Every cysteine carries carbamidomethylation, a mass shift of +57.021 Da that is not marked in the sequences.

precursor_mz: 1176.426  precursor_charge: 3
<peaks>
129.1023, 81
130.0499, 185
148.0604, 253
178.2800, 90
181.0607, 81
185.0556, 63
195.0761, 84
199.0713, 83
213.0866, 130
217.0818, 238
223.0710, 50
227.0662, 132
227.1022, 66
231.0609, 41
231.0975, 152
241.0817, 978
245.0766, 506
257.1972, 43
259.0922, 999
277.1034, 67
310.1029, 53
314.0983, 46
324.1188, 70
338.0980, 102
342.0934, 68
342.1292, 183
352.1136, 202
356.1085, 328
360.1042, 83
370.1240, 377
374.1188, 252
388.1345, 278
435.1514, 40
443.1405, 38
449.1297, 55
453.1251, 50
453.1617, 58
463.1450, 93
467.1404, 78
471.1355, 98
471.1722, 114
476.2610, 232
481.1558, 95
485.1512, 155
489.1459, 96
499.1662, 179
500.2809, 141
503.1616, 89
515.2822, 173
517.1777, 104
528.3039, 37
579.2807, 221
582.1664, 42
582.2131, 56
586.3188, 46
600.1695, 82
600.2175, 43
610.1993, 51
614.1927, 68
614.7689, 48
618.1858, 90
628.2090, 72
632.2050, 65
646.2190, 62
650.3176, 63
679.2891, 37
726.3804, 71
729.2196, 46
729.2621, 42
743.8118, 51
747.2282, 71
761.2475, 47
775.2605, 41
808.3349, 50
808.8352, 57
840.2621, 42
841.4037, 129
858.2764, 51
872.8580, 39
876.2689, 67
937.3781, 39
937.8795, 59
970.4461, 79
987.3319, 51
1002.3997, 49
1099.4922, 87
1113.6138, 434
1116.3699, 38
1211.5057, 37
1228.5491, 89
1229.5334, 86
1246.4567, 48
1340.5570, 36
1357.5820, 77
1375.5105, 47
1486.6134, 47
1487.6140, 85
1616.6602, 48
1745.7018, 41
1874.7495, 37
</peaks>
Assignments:
129.1023,b2++
130.0499,y1-H2O
148.0604,y1
257.1972,b2
259.0922,y2-H2O
277.1034,y2
324.1188,int. PED-H2O
342.0934,int. EDD-H2O
342.1292,int. PED
360.1042,int. EDD
370.1240,int. EEE-H2O
374.1188,y3-H2O
388.1345,int. EEE
471.1722,int. EPED
489.1459,int. EEDD
500.2809,b4
503.1616,y4-H2O
517.1777,int. EEEE
600.2175,int. PEDEE
614.7689,b10++
632.2050,y5-H2O
679.2891,b11++
726.3804,b6
729.2621,int. PEDEEE
743.8118,b12++
761.2475,y6-H2O
808.3349,b13++
808.8352,b13++ M+1
841.4037,b7
872.8580,b14++
937.3781,b15++
937.8795,b15++ M+1
970.4461,b8
1099.4922,b9
1211.5057,b10-NH3
1340.5570,b11-NH3
1357.5820,b11
1486.6134,b12
Best hit: KKNEPEDEEEEEEEEEEEDDEEEEEDEE, probability 99%
Formula: C137H199N31O78
Monoisotopic mass: 3526.2558 Da
Matched intensity: 40%
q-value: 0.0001
Source protein: High mobility group protein B2 (Hmgb2, P30681)
Protein positions: 183-210
Species: Mus musculus
Precursor neutral mass: 3526.256 Da
Order not fixed by the main ion series: N3-E4, P5-E6, E16-D26

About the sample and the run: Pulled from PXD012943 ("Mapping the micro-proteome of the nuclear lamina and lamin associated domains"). Sample from Mus musculus. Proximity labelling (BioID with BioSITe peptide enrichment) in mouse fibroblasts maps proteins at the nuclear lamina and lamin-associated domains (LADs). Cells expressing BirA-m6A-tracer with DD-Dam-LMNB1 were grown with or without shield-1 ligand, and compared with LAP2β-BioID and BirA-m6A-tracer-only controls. The protein sample was treated with trypsin for digestion. Run on LTQ Orbitrap, fragmented with HCD.